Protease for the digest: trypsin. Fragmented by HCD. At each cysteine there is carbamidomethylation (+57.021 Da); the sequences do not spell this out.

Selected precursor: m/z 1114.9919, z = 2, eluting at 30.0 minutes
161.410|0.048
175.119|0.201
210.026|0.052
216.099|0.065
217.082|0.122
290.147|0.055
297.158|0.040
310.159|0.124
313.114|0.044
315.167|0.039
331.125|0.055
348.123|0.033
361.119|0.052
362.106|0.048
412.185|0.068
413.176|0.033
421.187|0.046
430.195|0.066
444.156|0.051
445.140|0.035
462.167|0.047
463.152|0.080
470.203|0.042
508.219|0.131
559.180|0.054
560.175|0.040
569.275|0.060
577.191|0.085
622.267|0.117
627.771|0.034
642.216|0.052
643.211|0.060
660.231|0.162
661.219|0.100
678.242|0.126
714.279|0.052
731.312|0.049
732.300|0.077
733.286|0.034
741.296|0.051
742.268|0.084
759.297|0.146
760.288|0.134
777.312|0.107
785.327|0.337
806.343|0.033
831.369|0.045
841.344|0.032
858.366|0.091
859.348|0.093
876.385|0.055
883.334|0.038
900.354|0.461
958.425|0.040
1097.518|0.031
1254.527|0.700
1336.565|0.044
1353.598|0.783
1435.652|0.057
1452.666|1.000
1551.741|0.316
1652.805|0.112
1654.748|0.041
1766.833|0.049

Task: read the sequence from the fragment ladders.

The neutral mass of the precursor (m/z 1114.9919, 2+) is 2227.969 Da.

The y series is read from the C-terminus and starts from water plus a proton (19.018):
y1 175.119: +156.101 = R
y2 290.147: +115.028 = D
y3 421.187: +131.040 = M
y4 508.219: +87.032 = S
y5 622.267: +114.048 = N
y6 785.327: +163.060 = Y
y7 900.354: +115.027 = D
y8 1254.527: +354.173 = K(+226.08)
y9 1353.598: +99.071 = V
y10 1452.666: +99.068 = V
y11 1551.741: +99.075 = V
y13 1766.833: +215.092 = a gap that fits N + T, or Q + S (order open)
Remainder from the last y ion to MH+: 462.14 = residues left unassigned

Here is the b series, read from the N-terminus and starting from a proton (1.007):
b2 217.082: +216.075 = a gap that fits D + T, or E + S (order open)
b3 348.123: +131.041 = M
b4 463.152: +115.029 = D
b5 577.191: +114.039 = N
b6 678.242: +101.051 = T
b7 777.312: +99.070 = V
b8 876.385: +99.073 = V

That gives [gap 216.075]MDNTVVVK[+226.0776]DYNSMDR; these steps do not settle the rest.

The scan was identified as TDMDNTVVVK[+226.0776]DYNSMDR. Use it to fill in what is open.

Gap 216.075 -> TD (216.075)
Its calculated mass is 2227.955 Da, and the precursor gives 2227.969.

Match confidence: 90%
Assigned peaks: 1452.666 y10 | 1353.598 y9 | 1254.527 y8 | 900.354 y7 | 785.327 y6 | 1551.741 y11 | 175.119 y1 | 660.231 b6-H2O | 759.297 b7-H2O | 760.288 b7-NH3 | 508.219 y4 | 678.242 b6 | 217.082 b2 | 622.267 y5 | 777.312 b7 | 661.219 b6-NH3 | 859.348 b8-NH3 | 858.366 b8-H2O | 577.191 b5 | 463.152 b4 | 430.195 int DNTV | 216.099 int NT | 569.275 int VK[+226.0776]D | 1435.652 y10-NH3 | 290.147 y2 | 331.125 int DNT | 876.385 b8 | 559.180 b5-H2O | 361.119 int MDN | 1766.833 y13 | 462.167 int MDNT | 421.187 y3 | 313.114 int DNT-H2O | 1336.565 y9-NH3 | 958.425 b9-NH3 | 297.158 int NTV-H2O | 560.175 b5-NH3 | 315.167 int NTV | 883.334 y7-NH3 | 445.140 b4-H2O | 627.771 y8 2+ | 348.123 b3